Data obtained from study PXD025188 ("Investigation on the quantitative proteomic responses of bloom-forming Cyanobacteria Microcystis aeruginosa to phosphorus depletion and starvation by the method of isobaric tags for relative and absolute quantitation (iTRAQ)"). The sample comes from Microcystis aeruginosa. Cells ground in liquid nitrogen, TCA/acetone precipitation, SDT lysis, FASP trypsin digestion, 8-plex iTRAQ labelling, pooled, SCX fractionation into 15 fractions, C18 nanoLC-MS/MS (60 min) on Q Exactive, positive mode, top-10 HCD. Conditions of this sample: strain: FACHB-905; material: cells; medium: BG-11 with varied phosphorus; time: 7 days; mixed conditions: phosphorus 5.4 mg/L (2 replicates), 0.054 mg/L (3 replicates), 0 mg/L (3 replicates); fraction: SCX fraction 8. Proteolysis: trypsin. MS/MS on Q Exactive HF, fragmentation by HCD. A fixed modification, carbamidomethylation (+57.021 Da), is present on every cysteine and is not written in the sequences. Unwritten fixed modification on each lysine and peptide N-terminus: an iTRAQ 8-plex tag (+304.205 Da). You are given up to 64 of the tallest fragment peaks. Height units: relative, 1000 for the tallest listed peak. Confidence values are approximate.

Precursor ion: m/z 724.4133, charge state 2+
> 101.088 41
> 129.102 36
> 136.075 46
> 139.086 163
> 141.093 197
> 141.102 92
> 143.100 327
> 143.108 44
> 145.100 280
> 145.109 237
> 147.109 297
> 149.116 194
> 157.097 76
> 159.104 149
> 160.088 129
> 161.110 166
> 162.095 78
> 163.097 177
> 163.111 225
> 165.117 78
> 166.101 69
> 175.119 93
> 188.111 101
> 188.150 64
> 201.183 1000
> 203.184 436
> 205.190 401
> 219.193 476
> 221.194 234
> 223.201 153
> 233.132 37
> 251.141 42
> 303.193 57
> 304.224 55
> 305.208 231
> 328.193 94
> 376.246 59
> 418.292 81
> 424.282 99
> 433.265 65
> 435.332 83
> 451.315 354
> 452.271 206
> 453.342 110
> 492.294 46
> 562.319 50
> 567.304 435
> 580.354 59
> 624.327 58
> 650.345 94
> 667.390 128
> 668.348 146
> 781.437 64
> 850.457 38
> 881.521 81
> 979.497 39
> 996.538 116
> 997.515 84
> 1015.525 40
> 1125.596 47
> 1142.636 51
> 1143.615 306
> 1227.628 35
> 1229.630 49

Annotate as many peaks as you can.
451.315 (y1); 580.354 (y2); 667.390 (y3); 881.521 (y5); 996.538 (y6); 452.271 (b1); 567.304 (b2); 668.348 (b3); 781.437 (b4); 997.515 (b6); 650.345 (b3-H2O); 850.457 (b5-H2O); 979.497 (b6-H2O); 424.282 (a1); 305.208 (intact tag)

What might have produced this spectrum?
{"FDTISEK": "99%"}

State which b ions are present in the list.
b1, b2, b3, b4 and b6.

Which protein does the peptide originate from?
Antithrombin-III (SERPINC1, P41361, Bos taurus), residues 141 to 147.

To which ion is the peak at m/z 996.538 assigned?
Ion: y6. m/z: 996.538. Corresponds to the last 6 residues (DTISEK), charge 1+.

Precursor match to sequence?
Theory gives m/z 724.4163; the error is then -4.1 ppm.